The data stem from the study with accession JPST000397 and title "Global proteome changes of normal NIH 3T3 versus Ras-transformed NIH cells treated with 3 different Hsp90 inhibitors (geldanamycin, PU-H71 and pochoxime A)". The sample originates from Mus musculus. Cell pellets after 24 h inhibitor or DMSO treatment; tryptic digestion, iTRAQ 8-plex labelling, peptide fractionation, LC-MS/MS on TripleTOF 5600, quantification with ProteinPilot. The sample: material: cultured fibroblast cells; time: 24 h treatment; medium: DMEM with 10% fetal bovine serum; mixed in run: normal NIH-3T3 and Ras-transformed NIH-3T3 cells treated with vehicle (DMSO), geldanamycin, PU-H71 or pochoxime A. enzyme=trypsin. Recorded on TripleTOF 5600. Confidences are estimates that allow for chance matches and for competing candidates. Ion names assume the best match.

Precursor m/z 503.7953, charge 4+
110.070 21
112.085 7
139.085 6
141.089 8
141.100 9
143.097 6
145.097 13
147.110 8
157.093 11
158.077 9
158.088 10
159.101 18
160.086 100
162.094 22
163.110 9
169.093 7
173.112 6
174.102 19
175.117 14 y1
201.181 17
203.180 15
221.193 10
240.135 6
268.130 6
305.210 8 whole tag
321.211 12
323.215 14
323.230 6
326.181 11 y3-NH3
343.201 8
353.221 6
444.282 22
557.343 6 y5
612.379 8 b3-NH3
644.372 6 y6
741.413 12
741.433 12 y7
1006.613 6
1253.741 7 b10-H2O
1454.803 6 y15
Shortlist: {"[iTRAQ8plex]-RPAAATATARPSTLPAR": "highly likely, 90%"}
Modifications: an iTRAQ 8-plex tag on the N-terminus
Chemical formula: C79[13C]7H150N29[15N]O25
Calculated monoisotopic mass: 2011.1594 Da
Share of listed intensity explained: 15%
Bonds covered: 5 of 16
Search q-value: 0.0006
Protein match: Microtubule-associated protein 4 (Map4, P27546)
Species: Mus musculus